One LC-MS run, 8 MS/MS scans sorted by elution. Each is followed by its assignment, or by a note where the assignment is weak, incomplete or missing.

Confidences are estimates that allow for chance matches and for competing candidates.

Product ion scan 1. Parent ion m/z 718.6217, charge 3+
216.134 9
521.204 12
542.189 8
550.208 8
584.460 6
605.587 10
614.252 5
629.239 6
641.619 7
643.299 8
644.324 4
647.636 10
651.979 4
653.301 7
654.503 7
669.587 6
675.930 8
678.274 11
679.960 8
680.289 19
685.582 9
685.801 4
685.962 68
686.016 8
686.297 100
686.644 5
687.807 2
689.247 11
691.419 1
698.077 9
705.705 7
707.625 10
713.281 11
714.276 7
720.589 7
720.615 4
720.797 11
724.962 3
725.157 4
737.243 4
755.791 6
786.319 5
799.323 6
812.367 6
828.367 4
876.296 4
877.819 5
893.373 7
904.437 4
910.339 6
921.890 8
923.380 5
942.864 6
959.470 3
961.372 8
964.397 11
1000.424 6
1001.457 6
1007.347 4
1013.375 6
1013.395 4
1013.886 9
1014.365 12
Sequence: KSSS[+79.9663]ISEEKGDS[+79.9663]DDEKPR
How sure: 40%
Alternative assignments: KSS[+79.9663]SISEEKGDS[+79.9663]DDEKPR (35%); KS[+79.9663]SSISEEKGDS[+79.9663]DDEKPR (10%)
These differ only in where the modification sits.
From protein: Apoptotic chromatin condensation inducer in the nucleus (ACIN1, Q9UKV3)
Position in protein: 205-222
Organism: Homo sapiens
Peak assignments (best match):
216.134 9 b2
521.204 12 y8^2
542.189 8 ?
550.208 8 ?
584.460 6 ?
605.587 10 ?
614.252 5 ?
629.239 6 ?
641.619 7 ?
643.299 8 ?
644.324 4 y5
647.636 10 ?
651.979 4 ?
653.301 7 ?
654.503 7 ?
669.587 6 ?
675.930 8 y17^3
678.274 11 y11^2
679.960 8 ?
680.289 19 ?
685.582 9 ?
685.801 4 ?
685.962 68 prec-H3PO4^3
686.016 8 ?
686.297 100 prec-H3PO4^3 M+1
686.644 5 ?
687.807 2 ?
689.247 11 b12-H2O^2
691.419 1 ?
698.077 9 ?
705.705 7 ?
707.625 10 ?
713.281 11 ?
714.276 7 ?
720.589 7 ?
720.615 4 ?
720.797 11 ?
724.962 3 ?
725.157 4 ?
737.243 4 ?
755.791 6 ?
786.319 5 y13^2
799.323 6 b7
812.367 6 ?
828.367 4 ?
876.296 4 ?
877.819 5 b15^2
893.373 7 ?
904.437 4 ?
910.339 6 b8-H2O
921.890 8 ?
923.380 5 ?
942.864 6 ?
959.470 3 ?
961.372 8 y16-NH3^2
964.397 11 y17-H3PO4^2
1000.424 6 y9-H3PO4
1001.457 6 ?
1007.347 4 ?
1013.375 6 ?
1013.395 4 y17^2
1013.886 9 ?
1014.365 12 ?

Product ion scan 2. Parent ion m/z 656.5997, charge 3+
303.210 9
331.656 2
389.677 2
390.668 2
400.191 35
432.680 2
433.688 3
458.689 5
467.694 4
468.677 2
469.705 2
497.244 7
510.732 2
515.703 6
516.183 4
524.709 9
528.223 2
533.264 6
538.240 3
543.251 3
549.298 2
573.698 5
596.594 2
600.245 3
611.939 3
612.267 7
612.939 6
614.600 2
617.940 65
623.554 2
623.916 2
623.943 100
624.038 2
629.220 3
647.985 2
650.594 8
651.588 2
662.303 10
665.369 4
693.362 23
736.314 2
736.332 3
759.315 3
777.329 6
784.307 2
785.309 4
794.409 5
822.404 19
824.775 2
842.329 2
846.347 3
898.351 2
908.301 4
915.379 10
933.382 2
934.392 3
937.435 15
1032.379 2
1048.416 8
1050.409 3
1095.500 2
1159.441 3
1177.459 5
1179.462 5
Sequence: RENPPVEDS[+79.9663]SDEDDKR
How sure: 60%
Alternative assignments: RENPPVEDSS[+79.9663]DEDDKR (35%)
These differ only in where the modification sits.
From protein: Dolichyl-diphosphooligosaccharide--protein glycosyltransferase subunit STT3B (STT3B, Q8TCJ2)
Position in protein: 490-505
Organism: Homo sapiens
Peak assignments (best match):
303.210 9 y2
331.656 2 y5^2
389.677 2 ?
390.668 2 ?
400.191 35 b3
432.680 2 y7^2
433.688 3 ?
458.689 5 ?
467.694 4 ?
468.677 2 ?
469.705 2 ?
497.244 7 b4
510.732 2 ?
515.703 6 ?
516.183 4 y8^2
524.709 9 y9-H3PO4^2
528.223 2 ?
533.264 6 y4
538.240 3 ?
543.251 3 ?
549.298 2 ?
573.698 5 y9^2
596.594 2 ?
600.245 3 ?
611.939 3 ?
612.267 7 ?
612.939 6 ?
614.600 2 ?
617.940 65 ?
623.554 2 ?
623.916 2 ?
623.943 100 prec-H3PO4^3
624.038 2 ?
629.220 3 y10-H2O^2
647.985 2 ?
650.594 8 prec-H2O^3
651.588 2 ?
662.303 10 y5
665.369 4 a6
693.362 23 b6
736.314 2 ?
736.332 3 ?
759.315 3 y6-H2O
777.329 6 y6
784.307 2 b14-H3PO4^2
785.309 4 ?
794.409 5 a7
822.404 19 b7
824.775 2 b14-NH3^2
842.329 2 ?
846.347 3 y7-H2O
898.351 2 ?
908.301 4 ?
915.379 10 ?
933.382 2 y8-H3PO4
934.392 3 ?
937.435 15 b8
1032.379 2 ?
1048.416 8 y9-H3PO4
1050.409 3 ?
1095.500 2 ?
1159.441 3 ?
1177.459 5 y10-H3PO4
1179.462 5 ?

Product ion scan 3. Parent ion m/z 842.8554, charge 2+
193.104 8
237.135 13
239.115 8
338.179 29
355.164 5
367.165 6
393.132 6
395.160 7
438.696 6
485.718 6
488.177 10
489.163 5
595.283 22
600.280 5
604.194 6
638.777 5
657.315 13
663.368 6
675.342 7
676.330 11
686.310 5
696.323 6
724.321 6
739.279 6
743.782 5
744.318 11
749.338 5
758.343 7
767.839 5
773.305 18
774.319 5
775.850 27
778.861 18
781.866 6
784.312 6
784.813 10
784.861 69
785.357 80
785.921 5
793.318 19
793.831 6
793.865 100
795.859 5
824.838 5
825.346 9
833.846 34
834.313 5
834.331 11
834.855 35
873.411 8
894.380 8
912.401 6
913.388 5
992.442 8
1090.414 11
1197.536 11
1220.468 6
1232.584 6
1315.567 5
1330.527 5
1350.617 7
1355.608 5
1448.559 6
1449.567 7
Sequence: VHTQETSEGLDSSS[+79.9663]K
How sure: 70%
Alternative assignments: VHTQETSEGLDSS[+79.9663]SK (15%); VHTQETSEGLDS[+79.9663]SSK (15%)
These differ only in where the modification sits.
From protein: Glutathione S-transferase C-terminal domain-containing protein (GSTCD, Q8NEC7)
Position in protein: 221-235
Organism: Homo sapiens
Peak assignments (best match):
193.104 8 ?
237.135 13 b2
239.115 8 internal-HT
338.179 29 b3
355.164 5 ?
367.165 6 ?
393.132 6 ?
395.160 7 ?
438.696 6 ?
485.718 6 ?
488.177 10 y4
489.163 5 ?
595.283 22 b5
600.280 5 ?
604.194 6 ?
638.777 5 ?
657.315 13 ?
663.368 6 ?
675.342 7 y7-H3PO4
676.330 11 ?
686.310 5 b13^2
696.323 6 b6
724.321 6 ?
739.279 6 ?
743.782 5 ?
744.318 11 ?
749.338 5 ?
758.343 7 ?
767.839 5 ?
773.305 18 y7
774.319 5 ?
775.850 27 ?
778.861 18 ?
781.866 6 ?
784.312 6 y14-H2O^2
784.813 10 y14-NH3^2
784.861 69 ?
785.357 80 ?
785.921 5 ?
793.318 19 y14^2
793.831 6 ?
793.865 100 prec-H3PO4^2
795.859 5 ?
824.838 5 ?
825.346 9 ?
833.846 34 prec-H2O^2
834.313 5 ?
834.331 11 prec-NH3^2
834.855 35 ?
873.411 8 ?
894.380 8 b8-H2O
912.401 6 b8
913.388 5 ?
992.442 8 y10-H3PO4
1090.414 11 y10
1197.536 11 b11
1220.468 6 ?
1232.584 6 ?
1315.567 5 ?
1330.527 5 y12-NH3
1350.617 7 y13-H3PO4
1355.608 5 ?
1448.559 6 y13
1449.567 7 y13 M+1

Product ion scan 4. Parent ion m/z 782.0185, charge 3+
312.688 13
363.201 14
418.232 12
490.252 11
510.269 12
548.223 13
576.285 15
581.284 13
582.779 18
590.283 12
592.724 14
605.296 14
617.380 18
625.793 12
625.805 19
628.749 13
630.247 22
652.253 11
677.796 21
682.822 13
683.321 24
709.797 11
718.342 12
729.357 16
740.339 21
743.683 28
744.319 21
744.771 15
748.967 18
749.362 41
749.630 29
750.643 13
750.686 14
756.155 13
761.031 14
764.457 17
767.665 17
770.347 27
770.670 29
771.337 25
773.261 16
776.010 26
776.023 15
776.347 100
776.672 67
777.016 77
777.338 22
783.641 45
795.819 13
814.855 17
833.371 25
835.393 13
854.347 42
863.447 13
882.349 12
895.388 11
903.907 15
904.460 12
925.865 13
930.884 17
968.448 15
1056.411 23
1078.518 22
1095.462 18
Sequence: DKKS[+79.9663]PLIESTANM[+15.9949]DNNQSQK
How sure: 90%
Monoisotopic mass: 2343.0414 Da
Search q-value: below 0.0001
From protein: Protein phosphatase 1 regulatory subunit 12A (PPP1R12A, O14974)
Position in protein: 296-315
Organism: Homo sapiens
Peak assignments:
312.688 13 ?
363.201 14 ?
418.232 12 ?
490.252 11 ?
510.269 12 ?
548.223 13 ?
576.285 15 ?
581.284 13 b10-H2O^2
582.779 18 ?
590.283 12 b10^2
592.724 14 ?
605.296 14 ?
617.380 18 ?
625.793 12 ?
625.805 19 b11^2
628.749 13 ?
630.247 22 ?
652.253 11 ?
677.796 21 ?
682.822 13 b12^2
683.321 24 ?
709.797 11 ?
718.342 12 y6
729.357 16 ?
740.339 21 ?
743.683 28 ?
744.319 21 ?
744.771 15 ?
748.967 18 ?
749.362 41 b6
749.630 29 ?
750.643 13 ?
750.686 14 ?
756.155 13 ?
761.031 14 ?
764.457 17 b7-H3PO4
767.665 17 ?
770.347 27 ?
770.670 29 ?
771.337 25 ?
773.261 16 ?
776.010 26 ?
776.023 15 prec-H2O^3
776.347 100 prec-NH3^3
776.672 67 ?
777.016 77 ?
777.338 22 ?
783.641 45 ?
795.819 13 ?
814.855 17 ?
833.371 25 y7
835.393 13 ?
854.347 42 ?
863.447 13 ?
882.349 12 ?
895.388 11 ?
903.907 15 ?
904.460 12 ?
925.865 13 ?
930.884 17 ?
968.448 15 ?
1056.411 23 ?
1078.518 22 b9
1095.462 18 ?

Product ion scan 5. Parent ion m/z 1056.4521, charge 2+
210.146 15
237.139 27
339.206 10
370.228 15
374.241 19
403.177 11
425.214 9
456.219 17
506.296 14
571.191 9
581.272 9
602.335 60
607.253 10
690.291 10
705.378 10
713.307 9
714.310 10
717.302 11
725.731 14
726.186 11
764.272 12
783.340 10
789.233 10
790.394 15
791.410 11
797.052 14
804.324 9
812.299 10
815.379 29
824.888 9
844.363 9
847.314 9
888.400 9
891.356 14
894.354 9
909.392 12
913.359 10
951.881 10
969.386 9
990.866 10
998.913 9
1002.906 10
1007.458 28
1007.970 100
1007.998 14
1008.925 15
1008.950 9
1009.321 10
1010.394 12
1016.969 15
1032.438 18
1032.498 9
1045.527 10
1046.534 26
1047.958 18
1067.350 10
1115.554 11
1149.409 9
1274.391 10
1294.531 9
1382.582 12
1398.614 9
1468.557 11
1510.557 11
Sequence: HVSTSSDEGS[+79.9663]PSASTPMINK
How sure: 80%
Peak assignments:
210.146 15 ?
237.139 27 b2
339.206 10 ?
370.228 15 ?
374.241 19 y3
403.177 11 ?
425.214 9 b4
456.219 17 ?
506.296 14 ?
571.191 9 ?
581.272 9 b6-H2O
602.335 60 y5
607.253 10 ?
690.291 10 ?
705.378 10 ?
713.307 9 ?
714.310 10 b7
717.302 11 ?
725.731 14 ?
726.186 11 ?
764.272 12 ?
783.340 10 ?
789.233 10 ?
790.394 15 ?
791.410 11 ?
797.052 14 ?
804.324 9 b16^2
812.299 10 ?
815.379 29 ?
824.888 9 ?
844.363 9 y16^2
847.314 9 ?
888.400 9 ?
891.356 14 ?
894.354 9 ?
909.392 12 ?
913.359 10 ?
951.881 10 ?
969.386 9 b10-H3PO4
990.866 10 ?
998.913 9 ?
1002.906 10 ?
1007.458 28 prec-H3PO4^2
1007.970 100 ?
1007.998 14 ?
1008.925 15 ?
1008.950 9 ?
1009.321 10 ?
1010.394 12 ?
1016.969 15 ?
1032.438 18 ?
1032.498 9 ?
1045.527 10 y10
1046.534 26 ?
1047.958 18 prec-NH3^2
1067.350 10 b10
1115.554 11 ?
1149.409 9 ?
1274.391 10 ?
1294.531 9 ?
1382.582 12 ?
1398.614 9 y13
1468.557 11 ?
1510.557 11 b15

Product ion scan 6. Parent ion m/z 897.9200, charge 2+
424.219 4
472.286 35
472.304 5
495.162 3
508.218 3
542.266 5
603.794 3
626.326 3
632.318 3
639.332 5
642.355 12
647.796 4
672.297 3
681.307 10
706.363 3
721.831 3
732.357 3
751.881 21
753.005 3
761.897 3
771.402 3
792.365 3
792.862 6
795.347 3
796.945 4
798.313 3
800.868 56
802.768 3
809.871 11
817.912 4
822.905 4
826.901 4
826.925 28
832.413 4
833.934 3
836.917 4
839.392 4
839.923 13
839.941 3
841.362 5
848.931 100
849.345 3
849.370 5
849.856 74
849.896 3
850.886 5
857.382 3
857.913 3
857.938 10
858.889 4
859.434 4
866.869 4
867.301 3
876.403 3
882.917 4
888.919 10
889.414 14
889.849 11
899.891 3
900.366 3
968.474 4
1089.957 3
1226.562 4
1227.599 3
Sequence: RQEQPSIESTS[+79.9663]PISR
How sure: 65%
Alternative assignments: RQEQPSIES[+79.9663]TSPISR (10%); RQEQPSIEST[+79.9663]SPISR (5%)
These differ only in where the modification sits.
From protein: Sickle tail protein homolog (KIAA1217, Q5T5P2)
Position in protein: 1640-1654
Organism: Homo sapiens
Peak assignments (best match):
424.219 4 ?
472.286 35 y4
472.304 5 ?
495.162 3 ?
508.218 3 ?
542.266 5 b4
603.794 3 ?
626.326 3 ?
632.318 3 ?
639.332 5 b5
642.355 12 y6-H3PO4
647.796 4 ?
672.297 3 ?
681.307 10 ?
706.363 3 ?
721.831 3 ?
732.357 3 ?
751.881 21 ?
753.005 3 ?
761.897 3 ?
771.402 3 ?
792.365 3 ?
792.862 6 ?
795.347 3 ?
796.945 4 ?
798.313 3 ?
800.868 56 ?
802.768 3 ?
809.871 11 ?
817.912 4 ?
822.905 4 ?
826.901 4 ?
826.925 28 ?
832.413 4 ?
833.934 3 ?
836.917 4 ?
839.392 4 ?
839.923 13 ?
839.941 3 ?
841.362 5 ?
848.931 100 prec-H3PO4^2
849.345 3 ?
849.370 5 ?
849.856 74 ?
849.896 3 ?
850.886 5 ?
857.382 3 ?
857.913 3 ?
857.938 10 ?
858.889 4 ?
859.434 4 ?
866.869 4 ?
867.301 3 ?
876.403 3 ?
882.917 4 ?
888.919 10 prec-H2O^2
889.414 14 prec-NH3^2
889.849 11 ?
899.891 3 ?
900.366 3 ?
968.474 4 b8
1089.957 3 ?
1226.562 4 ?
1227.599 3 ?

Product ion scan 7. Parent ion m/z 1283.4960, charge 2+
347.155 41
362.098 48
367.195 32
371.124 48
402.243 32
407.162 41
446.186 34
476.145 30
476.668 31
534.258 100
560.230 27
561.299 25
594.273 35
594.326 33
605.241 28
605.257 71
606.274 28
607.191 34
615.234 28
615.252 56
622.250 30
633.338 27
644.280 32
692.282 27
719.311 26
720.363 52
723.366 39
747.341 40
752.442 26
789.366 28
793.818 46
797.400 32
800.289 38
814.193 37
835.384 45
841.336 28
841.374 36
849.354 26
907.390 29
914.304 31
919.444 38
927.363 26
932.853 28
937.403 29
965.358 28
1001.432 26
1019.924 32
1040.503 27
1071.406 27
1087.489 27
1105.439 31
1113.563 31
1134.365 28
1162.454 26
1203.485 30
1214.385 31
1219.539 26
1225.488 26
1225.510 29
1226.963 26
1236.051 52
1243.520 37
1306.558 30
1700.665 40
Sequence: GTMDDIS[+79.9663]QEEGSSQGEDSVSGSQR
How sure: 20%
Alternative assignments: GTMDDISQEEGSS[+79.9663]QGEDSVSGSQR (20%); GTMDDISQEEGS[+79.9663]SQGEDSVSGSQR (15%)
These differ only in where the modification sits.
Peak assignments (best match):
347.155 41 ?
362.098 48 ?
367.195 32 ?
371.124 48 ?
402.243 32 ?
407.162 41 ?
446.186 34 ?
476.145 30 ?
476.668 31 ?
534.258 100 y5
560.230 27 ?
561.299 25 ?
594.273 35 ?
594.326 33 ?
605.241 28 ?
605.257 71 ?
606.274 28 ?
607.191 34 ?
615.234 28 ?
615.252 56 b6-H2O
622.250 30 ?
633.338 27 y6
644.280 32 ?
692.282 27 ?
719.311 26 ?
720.363 52 y7
723.366 39 ?
747.341 40 ?
752.442 26 ?
789.366 28 ?
793.818 46 ?
797.400 32 ?
800.289 38 ?
814.193 37 ?
835.384 45 y8
841.336 28 ?
841.374 36 ?
849.354 26 ?
907.390 29 ?
914.304 31 ?
919.444 38 ?
927.363 26 ?
932.853 28 ?
937.403 29 ?
965.358 28 ?
1001.432 26 ?
1019.924 32 ?
1040.503 27 ?
1071.406 27 ?
1087.489 27 ?
1105.439 31 ?
1113.563 31 ?
1134.365 28 ?
1162.454 26 ?
1203.485 30 ?
1214.385 31 ?
1219.539 26 y12-NH3
1225.488 26 ?
1225.510 29 ?
1226.963 26 ?
1236.051 52 ?
1243.520 37 ?
1306.558 30 y13-NH3
1700.665 40 ?

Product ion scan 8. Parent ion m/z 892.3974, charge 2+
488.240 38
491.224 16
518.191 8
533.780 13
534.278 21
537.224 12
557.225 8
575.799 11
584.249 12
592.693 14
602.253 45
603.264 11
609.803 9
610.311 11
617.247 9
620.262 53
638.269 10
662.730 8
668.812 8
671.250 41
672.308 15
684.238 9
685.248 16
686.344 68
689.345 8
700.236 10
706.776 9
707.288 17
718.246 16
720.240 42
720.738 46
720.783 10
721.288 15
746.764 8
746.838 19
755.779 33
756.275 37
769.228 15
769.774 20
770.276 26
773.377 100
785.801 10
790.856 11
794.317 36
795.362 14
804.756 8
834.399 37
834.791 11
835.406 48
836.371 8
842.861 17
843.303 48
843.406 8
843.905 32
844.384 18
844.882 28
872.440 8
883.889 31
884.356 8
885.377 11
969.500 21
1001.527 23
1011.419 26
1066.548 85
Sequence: FGSTGS[+79.9663]TPPVSPTPSER
How sure: 35%
Alternative assignments: FGSTGST[+79.9663]PPVSPTPSER (25%); FGST[+79.9663]GSTPPVSPTPSER (20%); FGS[+79.9663]TGSTPPVSPTPSER (10%)
These differ only in where the modification sits.
From protein: Myocardin-related transcription factor A (MRTFA, Q969V6)
Position in protein: 444-460
Organism: Homo sapiens
Peak assignments (best match):
488.240 38 y4
491.224 16 ?
518.191 8 ?
533.780 13 y10^2
534.278 21 ?
537.224 12 ?
557.225 8 ?
575.799 11 y11-NH3^2
584.249 12 ?
592.693 14 ?
602.253 45 ?
603.264 11 ?
609.803 9 ?
610.311 11 ?
617.247 9 ?
620.262 53 b7-H3PO4
638.269 10 ?
662.730 8 ?
668.812 8 ?
671.250 41 ?
672.308 15 ?
684.238 9 ?
685.248 16 ?
686.344 68 y6
689.345 8 ?
700.236 10 b7-H2O
706.776 9 ?
707.288 17 ?
718.246 16 b7
720.240 42 ?
720.738 46 ?
720.783 10 ?
721.288 15 ?
746.764 8 ?
746.838 19 y14^2
755.779 33 ?
756.275 37 ?
769.228 15 ?
769.774 20 ?
770.276 26 ?
773.377 100 y7
785.801 10 ?
790.856 11 ?
794.317 36 ?
795.362 14 ?
804.756 8 ?
834.399 37 ?
834.791 11 ?
835.406 48 ?
836.371 8 ?
842.861 17 ?
843.303 48 ?
843.406 8 prec-H3PO4^2
843.905 32 ?
844.384 18 ?
844.882 28 ?
872.440 8 y8
883.889 31 prec-NH3^2
884.356 8 ?
885.377 11 ?
969.500 21 y9
1001.527 23 ?
1011.419 26 b10
1066.548 85 y10

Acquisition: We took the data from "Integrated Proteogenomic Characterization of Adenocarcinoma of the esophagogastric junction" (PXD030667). organism=Homo sapiens. Proteolysis was carried out with trypsin. Acquisition instrument: autoflex.